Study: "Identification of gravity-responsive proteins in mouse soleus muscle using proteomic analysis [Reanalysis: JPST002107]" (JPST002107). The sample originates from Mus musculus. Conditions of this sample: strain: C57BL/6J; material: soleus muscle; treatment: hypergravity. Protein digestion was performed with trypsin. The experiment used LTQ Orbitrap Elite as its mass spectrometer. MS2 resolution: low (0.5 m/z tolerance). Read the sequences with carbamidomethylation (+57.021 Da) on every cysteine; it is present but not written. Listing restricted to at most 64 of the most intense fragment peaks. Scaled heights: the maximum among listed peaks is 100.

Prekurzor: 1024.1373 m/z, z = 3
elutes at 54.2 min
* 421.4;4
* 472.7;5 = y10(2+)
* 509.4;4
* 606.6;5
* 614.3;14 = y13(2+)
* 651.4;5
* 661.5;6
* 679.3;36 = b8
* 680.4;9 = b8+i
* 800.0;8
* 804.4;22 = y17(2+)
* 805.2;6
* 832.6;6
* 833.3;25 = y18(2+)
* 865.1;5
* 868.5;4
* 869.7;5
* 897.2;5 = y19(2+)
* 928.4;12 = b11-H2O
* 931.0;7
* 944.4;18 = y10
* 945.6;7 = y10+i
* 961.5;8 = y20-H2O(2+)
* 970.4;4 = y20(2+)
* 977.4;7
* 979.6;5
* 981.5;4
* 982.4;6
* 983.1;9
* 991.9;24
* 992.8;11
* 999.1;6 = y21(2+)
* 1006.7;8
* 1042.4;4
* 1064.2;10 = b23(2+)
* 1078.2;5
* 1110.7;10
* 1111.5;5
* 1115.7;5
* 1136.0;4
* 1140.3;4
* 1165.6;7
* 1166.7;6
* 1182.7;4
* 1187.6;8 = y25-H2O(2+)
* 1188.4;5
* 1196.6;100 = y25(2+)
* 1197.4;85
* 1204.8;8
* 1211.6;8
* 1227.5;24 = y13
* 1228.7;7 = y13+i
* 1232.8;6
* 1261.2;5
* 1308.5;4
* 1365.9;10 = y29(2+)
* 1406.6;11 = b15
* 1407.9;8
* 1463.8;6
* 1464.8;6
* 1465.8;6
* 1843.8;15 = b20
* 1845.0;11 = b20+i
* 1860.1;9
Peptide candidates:
#1 GLP[+15.9949]GPP[+15.9949]GAP[+15.9949]GPQGFQGPPGEPGEP[+15.9949]GGSGPM[+15.9949]GPR: speculative
#2 GLP[+15.9949]GPP[+15.9949]GAP[+15.9949]GPQGFQGPPGEPGEP[+15.9949]GGSGPMGP[+15.9949]R: speculative
Same sequence; the site is what is uncertain.
Observed mass: 3069.390 Da